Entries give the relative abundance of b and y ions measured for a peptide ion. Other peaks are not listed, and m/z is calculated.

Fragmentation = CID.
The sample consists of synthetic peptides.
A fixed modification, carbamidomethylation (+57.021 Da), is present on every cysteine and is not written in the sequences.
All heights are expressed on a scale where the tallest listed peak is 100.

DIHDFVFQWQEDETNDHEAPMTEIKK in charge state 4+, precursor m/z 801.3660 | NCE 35
241.106[1] b4 2+, 259.171[1] y4 2+, 275.208[1] y2
282.830[1] y7 3+, 306.509[1] y8 3+, 309.695[1] y5 2+
364.174[1] b6 2+, 366.177[2] b3, 375.215[1] y6 2+
388.292[1] y3, 395.210[1] y10 3+, 423.741[6] y7 2+
433.552[1] y11 3+, 437.708[4] b7 2+, 459.260[3] y8 2+
471.566[1] y12 3+, 481.204[3] b4, 501.738[5] b8 2+
505.249[1] y13 3+, 517.334[1] y4, 548.263[1] y14 3+
586.605[3] y15 3+, 592.311[3] y10 2+, 594.777[18] b9 2+
618.382[3] y5, 628.273[7] b5, 629.619[5] y16 3+
649.824[7] y11 2+, 658.807[8] b10 2+, 672.306[9] y17 3+
706.846[5] y12 2+, 719.636[4] b17 3+, 723.328[20] b11 2+
727.341[30] b6, 734.332[44] y18 3+, 749.423[3] y6
757.369[13] y13 2+, 762.651[2] b18 3+, 777.018[10] y19 3+
786.330[6] b19 3+, 818.680[1] b20 3+, 821.891[9] y14 2+
826.041[9] y20 3+, 845.363[2] b13 2+, 846.475[5] y7
859.064[3] y21 3+, 862.361[1] b21 3+, 874.409[16] b7
879.404[50] y15 2+, 896.043[1] b22 3+, 917.512[4] y8
939.057[2] b23 3+, 943.925[100] y16 2+, 946.429[6] y23 3+
952.908[2] b15 2+, 976.752[1] b24 3+, 992.115[8] y24 3+
1002.468[42] b8, 1007.955[54] y17 2+, 1010.421[3] b16 2+
1019.450[4] b25 3+, 1046.555[2] y9, 1078.951[1] b17 2+
1100.994[72] y18 2+, 1143.472[1] b18 2+, 1165.024[6] y19 2+
1178.991[4] b19 2+, 1183.614[2] y10, 1188.547[8] b9
1227.517[1] b20 2+, 1238.558[2] y20 2+, 1293.037[1] b21 2+
1298.641[1] y11, 1316.606[2] b10, 1343.561[1] b22 2+
1408.083[1] b23 2+, 1419.140[1] y23 2+, 1445.648[1] b11
1464.625[1] b24 2+, 1487.669[1] y24 2+, 1513.732[1] y13
1560.675[1] b12, 1642.774[1] y14

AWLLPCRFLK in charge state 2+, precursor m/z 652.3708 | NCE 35
258.124[31] b2, 260.197[1] y2, 362.202[1] y5 2+
371.208[36] b3, 407.265[2] y3, 410.729[8] y6 2+
449.242[1] b7 2+, 467.271[11] y7 2+, 484.292[6] b4
522.776[4] b8 2+, 523.813[18] y8 2+, 563.366[2] y4
579.318[3] b9 2+, 581.345[1] b5, 616.852[4] y9 2+
723.397[2] y5, 741.375[1] b6, 820.450[100] y6
897.476[1] b7, 933.534[22] y7, 1044.545[4] b8
1046.618[11] y8, 1157.629[11] b9, 1232.697[1] y9

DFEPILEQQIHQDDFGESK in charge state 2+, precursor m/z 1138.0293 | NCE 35
363.187[1] y3, 392.145[1] b3, 420.209[4] y4
489.198[2] b4, 567.277[25] y5, 588.270[1] y10 2+
602.282[2] b5, 682.304[18] y6, 715.366[10] b6
739.867[1] b12 2+, 780.850[5] y13 2+, 797.331[15] y7
797.381[15] b13 2+, 837.392[6] y14 2+, 844.409[9] b7
854.894[1] b14 2+, 925.390[19] y8, 928.429[1] b15 2+
942.460[100] y16 2+, 956.939[1] b16 2+, 972.467[5] b8
1006.982[14] y17 2+, 1021.461[2] b17 2+, 1062.449[55] y9
1064.977[6] b18 2+, 1080.516[39] y18 2+, 1100.526[8] b9
1175.533[15] y10, 1213.610[14] b10, 1303.591[7] y11
1350.669[17] b11, 1431.650[19] y12, 1478.727[11] b12
1560.693[32] y13, 1593.754[18] b13, 1673.777[16] y14
1708.781[23] b14, 1786.861[1] y15, 1855.850[5] b15
1912.871[3] b16

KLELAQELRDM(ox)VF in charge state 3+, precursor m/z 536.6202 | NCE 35
166.086[20] y1, 186.118[1] b3 2+, 242.186[1] b2
265.155[4] y2, 278.179[1] b5 2+, 342.163[2] y5 2+
342.208[2] b6 2+, 371.229[1] b3, 398.705[1] y6 2+
406.729[1] b7 2+, 412.190[1] y3, 463.226[2] y7 2+
463.271[2] b8 2+, 484.313[2] b4, 527.217[4] y4
527.255[4] y8 2+, 541.322[4] b9 2+, 555.350[3] b5
562.774[1] y9 2+, 598.835[1] b10 2+, 619.316[1] y10 2+
672.353[34] b11 2+, 683.318[6] y5, 683.409[6] b6
721.887[100] b12 2+, 740.379[2] y12 2+, 796.402[2] y6
812.451[2] b7, 925.445[2] y7, 925.535[2] b8
1053.503[1] y8, 1081.636[1] b9, 1196.663[1] b10
1343.699[1] b11

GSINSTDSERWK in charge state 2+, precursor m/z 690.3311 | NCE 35
258.145[2] b3, 333.192[13] y2, 372.188[6] b4
410.701[1] y6 2+, 459.220[5] b5, 461.225[6] y7 2+
489.293[49] y3, 504.741[19] y8 2+, 524.239[5] b10 2+
560.267[3] b6, 561.762[88] y9 2+, 617.278[4] b11 2+
618.304[57] y10 2+, 618.336[57] y4, 661.820[41] y11 2+
675.294[18] b7, 705.368[100] y5, 762.326[2] b8
820.395[55] y6, 891.369[3] b9, 921.442[57] y7
1008.474[59] y8, 1047.470[23] b10, 1122.517[37] y9
1233.549[17] b11, 1235.601[2] y10, 1322.634[1] y11

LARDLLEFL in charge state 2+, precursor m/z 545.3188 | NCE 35
185.128[1] b2, 279.170[54] y2, 341.230[3] b3
406.237[5] b7 2+, 408.213[8] y3, 453.258[1] y7 2+
456.257[3] b4, 479.771[100] b8 2+, 521.297[4] y4
569.341[10] b5, 634.381[1] y5, 682.425[31] b6
749.408[1] y6, 811.467[93] b7, 905.509[2] y7
958.536[20] b8, 976.546[1] y8

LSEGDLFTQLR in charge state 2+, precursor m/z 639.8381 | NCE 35
201.123[5] b2, 288.203[17] y2, 330.166[3] b3
332.692[1] y5 2+, 387.187[4] b4, 389.235[5] y6 2+
416.262[25] y3, 475.259[1] y8 2+, 502.214[20] b5
517.309[88] y4, 539.780[34] y9 2+, 615.298[23] b6
664.378[100] y5, 762.367[20] b7, 777.462[43] y6
863.415[6] b8, 892.489[18] y7, 949.510[47] y8
991.473[9] b9, 1078.553[26] y9, 1104.557[7] b10
1165.585[7] y10